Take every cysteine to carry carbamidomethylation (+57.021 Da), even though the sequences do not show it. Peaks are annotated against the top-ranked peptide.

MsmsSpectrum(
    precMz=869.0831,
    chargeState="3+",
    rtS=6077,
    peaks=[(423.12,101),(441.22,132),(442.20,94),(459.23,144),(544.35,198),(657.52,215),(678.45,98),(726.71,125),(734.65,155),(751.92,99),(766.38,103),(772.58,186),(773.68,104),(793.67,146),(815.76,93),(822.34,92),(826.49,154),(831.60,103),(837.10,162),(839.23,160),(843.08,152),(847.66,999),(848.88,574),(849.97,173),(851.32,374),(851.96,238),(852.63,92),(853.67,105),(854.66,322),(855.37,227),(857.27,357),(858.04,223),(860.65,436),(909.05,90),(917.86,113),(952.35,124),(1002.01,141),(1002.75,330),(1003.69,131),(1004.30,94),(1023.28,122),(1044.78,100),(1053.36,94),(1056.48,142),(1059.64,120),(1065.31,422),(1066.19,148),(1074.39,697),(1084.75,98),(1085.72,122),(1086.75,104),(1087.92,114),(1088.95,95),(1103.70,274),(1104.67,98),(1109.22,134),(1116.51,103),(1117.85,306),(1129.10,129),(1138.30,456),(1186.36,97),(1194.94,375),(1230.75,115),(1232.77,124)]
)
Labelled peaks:
544.35 → y5
657.52 → y6 +L
772.58 → y7 +D
1002.75 → y9 +ET
1103.70 → y10 +T
1232.77 → y11 +E
952.35 → y16++
1074.39 → y18++ +PF
1117.85 → y19++ +S
459.23 → b5
1116.51 → b10
751.92 → b13++ +QEE
1138.30 → b20++
1194.94 → b21++ +L
1065.31 → y18-H2O++
441.22 → b5-H2O
1129.10 → b20-H2O++
773.68 → y7 M+1
1003.69 → y9 M+1
1104.67 → y10 M+1
Proposed peptides:
#1 EGNASPFQNK[Carbamyl]QEETETDLNVLAK - fair

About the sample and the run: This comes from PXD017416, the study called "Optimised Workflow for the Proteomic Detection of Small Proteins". Sample source (organism): Bacillus subtilis subsp. subtilis str. 168. Sample details: strain: 168 trp+; material: cells; extract: Lys-C digest; method: LTQ Orbitrap Elite, CID. Fragmentation type: CID. Low-resolution MS/MS; allow 0.5 m/z on fragment masses.